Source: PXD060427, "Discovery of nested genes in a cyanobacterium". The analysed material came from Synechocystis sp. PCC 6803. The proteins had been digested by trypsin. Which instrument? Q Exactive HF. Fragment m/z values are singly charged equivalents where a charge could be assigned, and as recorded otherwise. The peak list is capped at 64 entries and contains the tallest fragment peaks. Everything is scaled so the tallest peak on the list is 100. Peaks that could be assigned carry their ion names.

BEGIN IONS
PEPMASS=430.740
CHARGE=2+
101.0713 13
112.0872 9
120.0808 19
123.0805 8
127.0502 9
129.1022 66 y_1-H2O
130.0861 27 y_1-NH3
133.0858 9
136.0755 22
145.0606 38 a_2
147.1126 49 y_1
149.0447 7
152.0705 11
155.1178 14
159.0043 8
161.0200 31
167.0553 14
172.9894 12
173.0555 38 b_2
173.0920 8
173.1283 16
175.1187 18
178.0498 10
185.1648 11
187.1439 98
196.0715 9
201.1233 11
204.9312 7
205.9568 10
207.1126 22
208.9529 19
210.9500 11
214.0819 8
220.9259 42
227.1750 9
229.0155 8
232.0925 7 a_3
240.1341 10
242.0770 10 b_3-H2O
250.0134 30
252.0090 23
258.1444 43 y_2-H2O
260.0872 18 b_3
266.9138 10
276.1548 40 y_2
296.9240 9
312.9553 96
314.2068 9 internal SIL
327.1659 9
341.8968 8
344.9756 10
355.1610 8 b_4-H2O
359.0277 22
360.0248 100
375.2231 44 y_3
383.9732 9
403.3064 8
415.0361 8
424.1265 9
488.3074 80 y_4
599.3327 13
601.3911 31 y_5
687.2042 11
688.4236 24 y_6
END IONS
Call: DGSILVEK
How sure: 0.99
Alternatives: none close
Elemental formula: C37H65N9O14 | Calculated monoisotopic mass: 859.4651 Da | Explained intensity: 38% | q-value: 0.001 | Organism: Synechocystis sp. | Neutral mass: 859.465 Da